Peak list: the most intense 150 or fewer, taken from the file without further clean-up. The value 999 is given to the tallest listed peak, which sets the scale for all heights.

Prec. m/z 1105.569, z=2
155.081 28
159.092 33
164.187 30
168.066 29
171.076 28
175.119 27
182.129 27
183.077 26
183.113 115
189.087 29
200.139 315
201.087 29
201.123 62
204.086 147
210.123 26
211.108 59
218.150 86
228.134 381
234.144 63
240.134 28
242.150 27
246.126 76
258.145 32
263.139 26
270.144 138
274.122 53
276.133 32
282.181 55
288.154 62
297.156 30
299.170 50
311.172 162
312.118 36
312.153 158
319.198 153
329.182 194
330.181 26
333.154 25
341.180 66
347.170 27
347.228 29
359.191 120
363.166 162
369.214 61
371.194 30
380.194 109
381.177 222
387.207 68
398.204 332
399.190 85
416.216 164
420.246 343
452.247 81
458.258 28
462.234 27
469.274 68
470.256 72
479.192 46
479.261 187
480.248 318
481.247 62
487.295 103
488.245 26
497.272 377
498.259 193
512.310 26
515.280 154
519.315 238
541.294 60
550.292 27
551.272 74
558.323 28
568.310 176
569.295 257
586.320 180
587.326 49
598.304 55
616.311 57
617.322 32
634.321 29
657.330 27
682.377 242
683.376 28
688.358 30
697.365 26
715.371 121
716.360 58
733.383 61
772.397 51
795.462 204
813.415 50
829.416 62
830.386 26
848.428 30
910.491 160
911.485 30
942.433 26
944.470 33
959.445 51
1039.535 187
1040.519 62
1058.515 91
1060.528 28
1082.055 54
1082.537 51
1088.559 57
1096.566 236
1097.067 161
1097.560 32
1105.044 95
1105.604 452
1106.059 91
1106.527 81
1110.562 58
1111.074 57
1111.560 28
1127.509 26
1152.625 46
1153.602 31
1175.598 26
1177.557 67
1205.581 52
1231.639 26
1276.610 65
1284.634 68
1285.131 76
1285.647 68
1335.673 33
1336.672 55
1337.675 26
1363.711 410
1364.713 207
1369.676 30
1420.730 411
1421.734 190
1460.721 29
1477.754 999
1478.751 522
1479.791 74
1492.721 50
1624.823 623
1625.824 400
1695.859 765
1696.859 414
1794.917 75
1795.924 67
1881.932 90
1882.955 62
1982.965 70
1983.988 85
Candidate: QVTSVAFGGPNLEDLYVTTAK
Chance of being right: 99%
Modifications: none
Molecular formula: C99H156N24O33
Theoretical neutral mass: 2209.1267 Da
Explained intensity: 68%
Bond coverage: 17 of 20
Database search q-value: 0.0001
Protein: Regucalcin (PSYICH_LOCUS5830, A0A9P0G9P1)
Residues: 281-301
Protein's organism: Psylliodes chrysocephalus
Measured neutral mass: 2209.123 Da
Residues the ladder does not order: Q1-V2, P10-N11, A20-K21
Peaks accounted for: 218.150 -> y2+, 319.198 -> y3+, 420.246 -> y4+, 519.315 -> y5+, 682.377 -> y6+, 795.462 -> y7+, 910.491 -> y8+, 1039.535 -> y9+, 1152.625 -> y10+, 1363.711 -> y12+, 1420.730 -> y13+, 1477.754 -> y14+, 1624.823 -> y15+, 1695.859 -> y16+, 848.428 -> y16++, 1794.917 -> y17+, 228.134 -> b2+, 329.182 -> b3+, 416.216 -> b4+, 515.280 -> b5+, 586.320 -> b6+, 733.383 -> b7+, 201.123 -> y2-NH3+, 1460.721 -> y14-NH3+, 210.123 -> b2-H2O+, 211.108 -> b2-NH3+, 311.172 -> b3-H2O+, 312.153 -> b3-NH3+, 398.204 -> b4-H2O+, 399.190 -> b4-NH3+, 497.272 -> b5-H2O+, 498.259 -> b5-NH3+, 568.310 -> b6-H2O+, 569.295 -> b6-NH3+, 715.371 -> b7-H2O+, 716.360 -> b7-NH3+, 772.397 -> b8-H2O+, 829.416 -> b9-H2O+, 1040.519 -> b11-H2O+, 1153.602 -> b12-H2O+, 200.139 -> a2+, 558.323 -> a6+, 1096.566 -> precursor-H2O++, 155.081 -> int(GP), 171.076 -> int(TS-H2O), 189.087 -> int(TS), 240.134 -> int(SVA-H2O), 258.145 -> int(SVA), 263.139 -> int(YV), 270.144 -> int(VTS-H2O), 276.133 -> int(AFG), 288.154 -> int(VTS), 333.154 -> int(AFGG), 359.191 -> int(TSVA), 587.326 -> b6+ isotope, 683.376 -> y6+ isotope, 1097.067 -> precursor-H2O++ isotope, 1097.560 -> precursor-H2O++ 2nd isotope, 1364.713 -> y12+ isotope, 1421.734 -> y13+ isotope, 1478.751 -> y14+ isotope, 1625.824 -> y15+ isotope, 1696.859 -> y16+ isotope, 1795.924 -> y17+ isotope

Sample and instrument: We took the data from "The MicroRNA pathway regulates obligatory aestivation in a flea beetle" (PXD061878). Organism(s): Psylliodes chrysocephalus. Sample conditions: material: whole body, adult females (pool of 4). Digestion of the proteins employed trypsin. Which instrument and fragmentation? Q Exactive and HCD.